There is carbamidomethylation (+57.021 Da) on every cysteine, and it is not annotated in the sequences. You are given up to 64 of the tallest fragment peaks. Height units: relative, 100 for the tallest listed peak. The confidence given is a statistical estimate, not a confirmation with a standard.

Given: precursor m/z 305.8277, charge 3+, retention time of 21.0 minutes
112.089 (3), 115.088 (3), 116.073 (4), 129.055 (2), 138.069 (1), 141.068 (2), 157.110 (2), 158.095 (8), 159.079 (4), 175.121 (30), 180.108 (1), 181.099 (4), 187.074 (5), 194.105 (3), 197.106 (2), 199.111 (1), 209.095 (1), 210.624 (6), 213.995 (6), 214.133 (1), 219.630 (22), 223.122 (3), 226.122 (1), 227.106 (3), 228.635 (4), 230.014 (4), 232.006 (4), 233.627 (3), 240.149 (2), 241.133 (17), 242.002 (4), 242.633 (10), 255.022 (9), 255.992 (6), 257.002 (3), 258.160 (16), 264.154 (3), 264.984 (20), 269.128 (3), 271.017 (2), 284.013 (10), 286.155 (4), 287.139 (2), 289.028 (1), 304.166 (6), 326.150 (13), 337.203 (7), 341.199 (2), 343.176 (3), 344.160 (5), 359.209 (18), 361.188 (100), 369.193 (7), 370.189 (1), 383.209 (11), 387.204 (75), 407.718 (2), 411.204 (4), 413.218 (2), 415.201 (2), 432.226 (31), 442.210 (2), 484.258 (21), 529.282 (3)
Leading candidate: TREPAGER - 99%
Monoisotopic mass: 914.4570 Da
Precursor error: +4.7 ppm
Matched intensity: 72%
Backbone bonds with an ion: 7 of 7
Protein: Transcription factor E2F8 (E2F8, A0AVK6)
Residues: 595-602
Order taken from the database: none
Peak assignments: 361.188: y3, 387.204: b3, 432.226: y4, 175.121: y1, 484.258: b4, 359.209: a3, 241.133: b2-NH3, 258.160: b2, 383.209: int. REP, 242.633: b4 2+, 158.095: y1-NH3, 369.193: b3-H2O, 304.166: y2, 187.074: int. GE, 344.160: y3-NH3, 159.079: int. GE-CO, 181.099: y3 2+, 286.155: y2-H2O, 227.106: int. EP, 112.089: imm(R-NH3), 233.627: b4-H2O 2+, 194.105: b3 2+, 343.176: y3-H2O, 529.282: y5, 240.149: b2-H2O, 407.718: y7 2+, 157.110: y1-H2O, 415.201: y4-NH3, 287.139: y2-NH3, 226.122: int. PAG, 199.111: int. EP-CO, 209.095: int. EP-H2O

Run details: The sample is from Homo sapiens. Proteolysis: trypsin. Ion dissociation was performed by HCD.